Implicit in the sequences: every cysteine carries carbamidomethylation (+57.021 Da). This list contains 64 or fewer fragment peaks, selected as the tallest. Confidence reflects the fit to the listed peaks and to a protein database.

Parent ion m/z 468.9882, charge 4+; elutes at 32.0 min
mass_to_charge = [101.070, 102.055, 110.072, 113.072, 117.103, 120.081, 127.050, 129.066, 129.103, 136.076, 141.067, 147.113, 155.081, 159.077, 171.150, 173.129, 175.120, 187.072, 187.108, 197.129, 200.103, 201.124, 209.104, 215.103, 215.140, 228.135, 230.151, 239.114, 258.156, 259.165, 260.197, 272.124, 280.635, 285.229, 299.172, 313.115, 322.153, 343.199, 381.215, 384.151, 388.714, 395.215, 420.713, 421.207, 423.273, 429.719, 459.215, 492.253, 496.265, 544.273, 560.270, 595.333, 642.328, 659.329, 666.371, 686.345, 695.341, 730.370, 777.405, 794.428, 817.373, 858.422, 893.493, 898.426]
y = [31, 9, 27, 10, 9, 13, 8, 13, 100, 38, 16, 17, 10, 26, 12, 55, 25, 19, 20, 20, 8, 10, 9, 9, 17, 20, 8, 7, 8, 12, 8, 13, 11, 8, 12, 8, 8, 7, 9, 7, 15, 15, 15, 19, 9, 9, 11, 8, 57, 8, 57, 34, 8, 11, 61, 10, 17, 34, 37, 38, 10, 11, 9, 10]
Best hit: TKGEAGTGDVVQAVTHM(+15.99)R (very strong, 99%)
PTMs: oxidation on M17
Chemical formula: C76H129N25O28S
Intensity explained: 47%
Cleavages seen: 10 of 17
From protein: Pyridoxal 5'-phosphate synthase subunit PdxS (pdxS, A0A0B7GZH6)
Location: 142-159
Annotated peaks:
666.371  y6-CH4SO
560.270  y4
496.265  y4-CH4SO
794.428  y7-CH4SO
595.333  y5-CH4SO
730.370  y6
101.070  Q immonium
110.072  H immonium
175.120  y1
421.207  y7-NH3^2
395.215  y3-CH4SO
420.713  y7-H2O^2
272.124  y4-NH3^2
299.172  int VQA
659.329  y5
280.635  y4^2
459.215  y3
858.422  y7
898.426  b10-H2O
817.373  b9
429.719  y7^2
102.055  E immonium
893.493  y8-CH4SO
230.151  b2
544.273  b6
258.156  y2-CH4SO
322.153  y2

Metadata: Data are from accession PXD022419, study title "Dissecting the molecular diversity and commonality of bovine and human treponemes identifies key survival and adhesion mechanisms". The proteins underwent trypsin digestion. Instrument used: Q Exactive.